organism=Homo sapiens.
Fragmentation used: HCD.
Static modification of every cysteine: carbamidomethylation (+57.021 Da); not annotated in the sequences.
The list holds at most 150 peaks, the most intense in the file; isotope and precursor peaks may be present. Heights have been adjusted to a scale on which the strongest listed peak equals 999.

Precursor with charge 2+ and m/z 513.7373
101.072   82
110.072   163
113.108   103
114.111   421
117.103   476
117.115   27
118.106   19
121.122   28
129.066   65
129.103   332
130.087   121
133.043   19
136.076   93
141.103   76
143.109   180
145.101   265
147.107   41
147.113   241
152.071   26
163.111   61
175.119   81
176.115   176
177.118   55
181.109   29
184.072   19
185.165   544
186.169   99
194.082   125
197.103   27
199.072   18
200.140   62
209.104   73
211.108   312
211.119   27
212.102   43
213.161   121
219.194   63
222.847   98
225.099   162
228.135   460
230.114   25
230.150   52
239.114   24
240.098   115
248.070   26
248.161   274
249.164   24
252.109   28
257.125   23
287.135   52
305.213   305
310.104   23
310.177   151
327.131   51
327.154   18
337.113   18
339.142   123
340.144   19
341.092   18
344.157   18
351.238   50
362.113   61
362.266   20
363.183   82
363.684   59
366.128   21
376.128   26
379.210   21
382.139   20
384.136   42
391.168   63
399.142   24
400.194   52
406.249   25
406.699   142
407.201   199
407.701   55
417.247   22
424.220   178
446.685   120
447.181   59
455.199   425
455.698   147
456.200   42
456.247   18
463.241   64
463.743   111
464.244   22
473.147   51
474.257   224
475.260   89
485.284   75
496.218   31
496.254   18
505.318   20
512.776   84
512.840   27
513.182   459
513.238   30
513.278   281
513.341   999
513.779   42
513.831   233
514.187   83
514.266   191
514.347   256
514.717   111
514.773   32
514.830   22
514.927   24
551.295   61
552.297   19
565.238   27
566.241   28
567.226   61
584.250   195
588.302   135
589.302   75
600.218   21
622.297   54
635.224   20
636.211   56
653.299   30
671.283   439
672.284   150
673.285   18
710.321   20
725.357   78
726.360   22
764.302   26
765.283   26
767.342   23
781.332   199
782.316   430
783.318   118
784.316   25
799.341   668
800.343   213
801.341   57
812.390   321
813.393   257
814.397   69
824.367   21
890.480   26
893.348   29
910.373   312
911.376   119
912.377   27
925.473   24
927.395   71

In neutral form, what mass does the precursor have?
It comes to 1025.460 Da, via (m/z − 1.00728) × 2.

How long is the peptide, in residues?
8 residues long.

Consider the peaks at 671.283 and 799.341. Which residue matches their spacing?
The spacing comes out at 128.058. That corresponds to glutamine (Q), residue mass 128.059.

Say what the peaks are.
{"147.113": "y(1) +K", "310.177": "y(2) +Y", "424.220": "y(3) +N", "584.250": "y(4) +C", "671.283": "y(5) +S", "799.341": "y(6) +Q", "927.395": "y(7) +Q", "228.135": "b(2) +VQ", "129.103": "y(1)-H2O", "130.087": "y(1)-NH3", "566.241": "y(4)-H2O", "567.226": "y(4)-NH3", "781.332": "y(6)-H2O", "782.316": "y(6)-NH3", "391.168": "y(6)-H2O²⁺", "910.373": "y(7)-NH3", "455.199": "y(7)-H2O²⁺", "211.108": "b(2)-NH3", "200.140": "a(2)", "344.157": "int QQS", "362.113": "int SCN", "376.128": "int QSC", "101.072": "imm(Q)", "133.043": "imm(C(cam))", "136.076": "imm(Y)", "455.698": "y(7)-H2O²⁺ isotope", "456.200": "y(7)-H2O²⁺ 2nd isotope", "672.284": "y(5) isotope", "673.285": "y(5) 2nd isotope", "783.318": "y(6)-NH3 isotope", "784.316": "y(6)-NH3 2nd isotope", "800.343": "y(6) isotope", "801.341": "y(6) 2nd isotope", "911.376": "y(7)-NH3 isotope", "912.377": "y(7)-NH3 2nd isotope"}

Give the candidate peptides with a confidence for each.
VQQSCNYK
Conf.: 99%
Close rivals: none found